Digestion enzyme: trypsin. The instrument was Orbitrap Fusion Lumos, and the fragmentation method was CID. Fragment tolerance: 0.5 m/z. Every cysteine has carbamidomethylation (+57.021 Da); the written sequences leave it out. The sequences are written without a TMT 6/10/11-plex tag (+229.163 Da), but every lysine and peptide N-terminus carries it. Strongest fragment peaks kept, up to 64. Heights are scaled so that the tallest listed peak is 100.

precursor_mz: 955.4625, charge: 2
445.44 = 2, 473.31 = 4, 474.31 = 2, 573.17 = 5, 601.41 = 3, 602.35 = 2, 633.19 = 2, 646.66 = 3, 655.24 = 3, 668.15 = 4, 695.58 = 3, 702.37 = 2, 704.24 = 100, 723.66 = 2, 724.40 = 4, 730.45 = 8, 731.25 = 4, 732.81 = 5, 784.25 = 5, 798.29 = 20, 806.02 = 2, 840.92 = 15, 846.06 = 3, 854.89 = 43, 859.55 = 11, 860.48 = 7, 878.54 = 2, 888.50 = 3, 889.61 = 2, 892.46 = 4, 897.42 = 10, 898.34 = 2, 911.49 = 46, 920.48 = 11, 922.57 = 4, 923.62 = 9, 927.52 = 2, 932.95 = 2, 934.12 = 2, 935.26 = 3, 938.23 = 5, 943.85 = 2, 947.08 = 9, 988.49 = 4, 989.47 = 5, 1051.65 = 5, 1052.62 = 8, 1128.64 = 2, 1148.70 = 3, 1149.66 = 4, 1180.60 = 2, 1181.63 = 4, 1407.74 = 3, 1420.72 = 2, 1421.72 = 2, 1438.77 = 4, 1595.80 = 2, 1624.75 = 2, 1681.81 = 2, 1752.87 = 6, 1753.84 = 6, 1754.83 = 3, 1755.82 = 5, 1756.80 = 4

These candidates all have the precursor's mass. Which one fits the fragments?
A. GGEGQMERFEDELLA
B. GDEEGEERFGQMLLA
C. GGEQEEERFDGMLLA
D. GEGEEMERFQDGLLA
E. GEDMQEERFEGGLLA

C

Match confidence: 99%
Assigned peaks: 704.24: b10++; 854.89: b13++; 798.29: b12++; 859.55: b6; 730.45: b5; 860.48: b6 isotope; 1051.65: y9; 784.25: y13++; 731.25: b5 isotope; 473.31: b3; 988.49: b7; 922.57: y8; 1180.60: y10; 702.37: a5; 445.44: a3; 474.31: b3 isotope